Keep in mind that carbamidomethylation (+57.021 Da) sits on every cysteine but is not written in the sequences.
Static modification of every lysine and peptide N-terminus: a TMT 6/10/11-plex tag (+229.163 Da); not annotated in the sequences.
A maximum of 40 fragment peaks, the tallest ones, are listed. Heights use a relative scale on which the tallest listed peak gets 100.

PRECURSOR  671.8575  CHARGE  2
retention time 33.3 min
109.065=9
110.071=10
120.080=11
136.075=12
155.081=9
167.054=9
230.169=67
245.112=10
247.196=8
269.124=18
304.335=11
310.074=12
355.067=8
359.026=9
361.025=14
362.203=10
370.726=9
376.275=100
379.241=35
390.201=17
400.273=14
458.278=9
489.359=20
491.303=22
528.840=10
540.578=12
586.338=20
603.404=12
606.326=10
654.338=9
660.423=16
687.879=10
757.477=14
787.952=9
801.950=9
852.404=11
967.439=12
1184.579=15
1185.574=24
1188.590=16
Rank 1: CFTVDDK
Reliability: strong, 95%
Mods: only the fixed ones | Chemical formula: C53[13C]8H97N11[15N]2O18S | Precursor mass error: +0.0 ppm | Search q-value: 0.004 | Species: Homo sapiens | Termini: one end was not made by the enzyme
Labelled peaks: y1 = 376.275, y2 = 491.303, y3 = 606.326, b1 = 390.201, b5 = 852.404, b6 = 967.439, a1 = 362.203, F immonium = 120.080, cleaved tag = 230.169

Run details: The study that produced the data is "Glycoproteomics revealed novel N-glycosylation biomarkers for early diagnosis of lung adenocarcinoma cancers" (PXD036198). The biological source of the sample is Homo sapiens. Plasma digested with trypsin, TMT 10plex labelled, high-pH fractionated, HILIC N-glycopeptide enrichment, PNGase F deglycosylation, C18 desalting; nanoLC-MS/MS on Q Exactive HF-X, data-dependent HCD top 20. Sample details: material: blood plasma; extract: HILIC-enriched N-glycopeptides, deglycosylated with PNGase F; mixed groups: stage I lung adenocarcinoma and healthy controls. The digest was prepared with trypsin. MS/MS fragmentation: HCD.